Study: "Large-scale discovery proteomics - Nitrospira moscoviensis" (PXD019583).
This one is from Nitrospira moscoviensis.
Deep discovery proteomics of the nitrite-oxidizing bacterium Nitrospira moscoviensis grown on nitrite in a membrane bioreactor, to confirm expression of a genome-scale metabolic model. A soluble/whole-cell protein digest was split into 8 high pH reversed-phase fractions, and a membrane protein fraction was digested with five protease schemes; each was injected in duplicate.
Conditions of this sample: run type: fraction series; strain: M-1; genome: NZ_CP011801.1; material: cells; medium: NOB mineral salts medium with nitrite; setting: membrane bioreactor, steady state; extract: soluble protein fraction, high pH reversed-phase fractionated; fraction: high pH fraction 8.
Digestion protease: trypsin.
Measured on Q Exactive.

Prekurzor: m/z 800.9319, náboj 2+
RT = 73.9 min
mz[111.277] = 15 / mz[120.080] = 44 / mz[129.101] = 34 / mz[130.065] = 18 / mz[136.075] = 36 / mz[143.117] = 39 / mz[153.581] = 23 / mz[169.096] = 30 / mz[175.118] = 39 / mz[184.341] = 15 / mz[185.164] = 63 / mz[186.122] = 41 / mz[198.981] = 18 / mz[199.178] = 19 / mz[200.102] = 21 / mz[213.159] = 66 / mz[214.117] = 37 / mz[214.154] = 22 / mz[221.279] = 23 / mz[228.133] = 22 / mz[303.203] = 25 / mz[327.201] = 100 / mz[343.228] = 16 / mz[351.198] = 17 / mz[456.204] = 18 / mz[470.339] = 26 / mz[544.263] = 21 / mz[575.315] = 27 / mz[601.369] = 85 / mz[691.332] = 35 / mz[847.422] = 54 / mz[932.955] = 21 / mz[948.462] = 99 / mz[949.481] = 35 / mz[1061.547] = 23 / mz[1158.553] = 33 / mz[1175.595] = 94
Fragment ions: 175.118 = y1, 544.263 = y4, 691.332 = y5, 847.422 = y7, 948.462 = y8, 1061.547 = y9, 1175.595 = y10, 213.159 = b2, 327.201 = b3, 185.164 = a2, 186.122 = int NV-CO, 214.117 = int NV, 228.133 = int LN, 120.080 = immonium F
Call: VLNVNLTGVFHMTR - confident
Mass error: -3.9 ppm
Share of listed intensity explained: 55%
Bond coverage: 9 of 13
Source protein: 3-oxoacyl-[acyl-carrier-protein] reductase FabG (fabG, A0A0K2G7G5)
Species: Nitrospira moscoviensis
Measured neutral mass: 1599.849 Da